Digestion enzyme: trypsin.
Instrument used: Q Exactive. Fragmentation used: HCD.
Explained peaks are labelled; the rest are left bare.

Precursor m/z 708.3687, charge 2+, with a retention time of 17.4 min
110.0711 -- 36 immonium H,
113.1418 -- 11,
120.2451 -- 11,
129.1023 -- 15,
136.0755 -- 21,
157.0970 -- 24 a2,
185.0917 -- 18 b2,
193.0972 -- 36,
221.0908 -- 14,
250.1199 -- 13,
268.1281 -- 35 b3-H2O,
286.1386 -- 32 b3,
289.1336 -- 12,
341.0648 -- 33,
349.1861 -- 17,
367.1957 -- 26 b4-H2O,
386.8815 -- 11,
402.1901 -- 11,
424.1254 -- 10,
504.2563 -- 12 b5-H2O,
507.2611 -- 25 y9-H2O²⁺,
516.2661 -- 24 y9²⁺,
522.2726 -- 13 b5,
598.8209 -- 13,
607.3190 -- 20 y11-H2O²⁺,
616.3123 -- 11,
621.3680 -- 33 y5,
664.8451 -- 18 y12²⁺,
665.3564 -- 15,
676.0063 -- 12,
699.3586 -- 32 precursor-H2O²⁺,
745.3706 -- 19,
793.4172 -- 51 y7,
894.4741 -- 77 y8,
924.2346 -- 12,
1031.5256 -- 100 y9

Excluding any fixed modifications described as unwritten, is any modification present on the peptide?
None.

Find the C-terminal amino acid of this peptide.
R = arginine.

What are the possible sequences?
SPTVHTGDSVIFR, high, 99%